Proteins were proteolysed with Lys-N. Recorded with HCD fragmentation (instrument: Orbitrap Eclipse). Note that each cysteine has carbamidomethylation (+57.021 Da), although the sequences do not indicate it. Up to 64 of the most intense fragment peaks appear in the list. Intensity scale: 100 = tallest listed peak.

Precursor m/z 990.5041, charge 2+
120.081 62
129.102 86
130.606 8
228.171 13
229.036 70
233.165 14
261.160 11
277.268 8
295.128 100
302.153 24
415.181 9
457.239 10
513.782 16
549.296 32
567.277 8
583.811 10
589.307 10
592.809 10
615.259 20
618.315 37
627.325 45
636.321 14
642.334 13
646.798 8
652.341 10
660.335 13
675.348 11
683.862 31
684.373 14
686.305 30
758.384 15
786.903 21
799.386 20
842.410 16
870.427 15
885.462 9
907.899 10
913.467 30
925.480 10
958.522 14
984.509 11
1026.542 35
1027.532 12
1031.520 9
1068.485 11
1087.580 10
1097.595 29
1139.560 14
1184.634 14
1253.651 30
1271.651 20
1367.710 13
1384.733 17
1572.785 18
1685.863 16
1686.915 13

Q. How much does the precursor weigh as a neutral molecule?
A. Evaluating 2 × (m/z − 1.00728) gives 1978.994 Da.

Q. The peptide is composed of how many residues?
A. Length: 19 residues.

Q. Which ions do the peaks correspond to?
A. y2 +FE = 295.128, b2 +KV = 228.171, b6 = 642.334, b8 +AE = 842.410, b9 +A = 913.467, b9++ = 457.239, b10 +L = 1026.542, b10++ = 513.782, b11 +A = 1097.595, b11++ = 549.296, b12 +S = 1184.634, b12++ = 592.809, b13 +S = 1271.651, b13++ = 636.321, b14 +L = 1384.733, b15++ +M = 758.384, b16 +G = 1572.785, b16++ = 786.903, b17 +L = 1685.863, b12-H2O++ = 583.811, b13-H2O = 1253.651, b13-H2O++ = 627.325, b14-NH3 = 1367.710, b14-H2O++ = 683.862, a9 = 885.462, internal LF-CO = 233.165, internal LF = 261.160, internal LMG = 302.153, internal PSTE = 415.181, internal PSTEAE = 615.259, Imm-F = 120.081

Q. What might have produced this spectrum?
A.
1. KVPSTEAEALASSLMGLFE [0.99]

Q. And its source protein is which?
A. Rab GDP dissociation inhibitor beta (GDI2, P50395), residues 118 to 136.